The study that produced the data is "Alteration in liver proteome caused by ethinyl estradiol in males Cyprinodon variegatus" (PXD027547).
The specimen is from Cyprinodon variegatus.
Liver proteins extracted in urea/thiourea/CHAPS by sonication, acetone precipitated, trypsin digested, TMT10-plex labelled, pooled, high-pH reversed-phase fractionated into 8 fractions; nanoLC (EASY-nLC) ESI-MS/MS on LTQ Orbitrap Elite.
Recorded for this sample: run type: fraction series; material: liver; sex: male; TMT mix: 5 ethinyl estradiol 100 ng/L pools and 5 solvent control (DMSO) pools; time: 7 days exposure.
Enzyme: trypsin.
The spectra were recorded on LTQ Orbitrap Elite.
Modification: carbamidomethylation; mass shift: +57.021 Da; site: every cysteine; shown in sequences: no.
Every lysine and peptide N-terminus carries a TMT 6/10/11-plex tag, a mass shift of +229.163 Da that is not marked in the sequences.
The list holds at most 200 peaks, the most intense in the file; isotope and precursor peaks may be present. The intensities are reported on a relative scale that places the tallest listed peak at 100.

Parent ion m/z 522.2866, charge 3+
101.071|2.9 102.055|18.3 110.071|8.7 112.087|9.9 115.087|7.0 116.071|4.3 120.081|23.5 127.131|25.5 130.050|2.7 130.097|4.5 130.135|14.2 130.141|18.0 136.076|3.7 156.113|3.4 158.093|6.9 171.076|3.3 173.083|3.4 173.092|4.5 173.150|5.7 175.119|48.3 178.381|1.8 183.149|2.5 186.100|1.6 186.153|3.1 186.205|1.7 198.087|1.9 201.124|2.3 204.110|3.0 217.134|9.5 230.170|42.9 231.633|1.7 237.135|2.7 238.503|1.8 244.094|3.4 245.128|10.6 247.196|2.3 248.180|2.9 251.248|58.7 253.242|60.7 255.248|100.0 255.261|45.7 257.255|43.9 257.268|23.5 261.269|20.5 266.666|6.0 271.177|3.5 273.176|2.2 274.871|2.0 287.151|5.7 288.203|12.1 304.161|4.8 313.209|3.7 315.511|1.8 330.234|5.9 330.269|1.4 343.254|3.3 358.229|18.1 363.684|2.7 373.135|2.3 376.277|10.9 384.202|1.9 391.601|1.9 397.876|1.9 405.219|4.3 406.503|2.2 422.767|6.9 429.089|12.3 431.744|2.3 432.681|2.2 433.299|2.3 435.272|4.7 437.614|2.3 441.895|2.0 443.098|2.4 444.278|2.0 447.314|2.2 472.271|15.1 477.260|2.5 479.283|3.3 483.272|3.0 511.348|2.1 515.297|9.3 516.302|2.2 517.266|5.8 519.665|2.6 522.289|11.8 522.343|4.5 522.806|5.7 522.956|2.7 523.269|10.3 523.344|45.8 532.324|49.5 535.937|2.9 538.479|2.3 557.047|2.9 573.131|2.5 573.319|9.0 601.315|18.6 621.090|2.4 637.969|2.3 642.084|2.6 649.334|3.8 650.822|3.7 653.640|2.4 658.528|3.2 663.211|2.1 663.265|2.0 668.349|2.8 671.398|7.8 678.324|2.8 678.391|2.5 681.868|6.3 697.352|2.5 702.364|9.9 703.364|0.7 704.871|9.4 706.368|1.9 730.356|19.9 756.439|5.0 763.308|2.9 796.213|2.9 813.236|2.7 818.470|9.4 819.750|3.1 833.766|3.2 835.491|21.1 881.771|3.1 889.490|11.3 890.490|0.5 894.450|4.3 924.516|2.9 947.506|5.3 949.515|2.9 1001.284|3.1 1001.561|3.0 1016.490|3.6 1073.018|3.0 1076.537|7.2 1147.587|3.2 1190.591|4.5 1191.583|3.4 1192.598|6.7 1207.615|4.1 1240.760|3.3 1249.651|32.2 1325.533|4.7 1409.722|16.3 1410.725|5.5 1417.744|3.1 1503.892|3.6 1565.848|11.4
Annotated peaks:
ion	m/z
y4	532.324
y1	175.119
whole tag	230.170
tag reporter	127.131
immonium F	120.081
y6	835.491
b4	730.356
b3	601.315
immonium E	102.055
b1	358.229
tag reporter	130.141
b2	472.271
tag reporter	130.135
y2	288.203
p^3+	522.289
a4	702.364
immonium R-17	112.087
y6-17	818.470
y4-17	515.297
a3	573.319
y5-17	671.398
y1-17	158.093
y4^2+	266.666
a1	330.234
b6^2+	517.266
y7-17	947.506
y3	435.272
y9-17	1190.591
y9	1207.615
y2-17	271.177
immonium Q	101.071
internal NEE	373.135
y4-17 isotope	516.302
a2	444.278
a4 isotope	703.364
Match: QNEEFRPFIR
Confidence: 0.99
Order taken from the database: F5-R6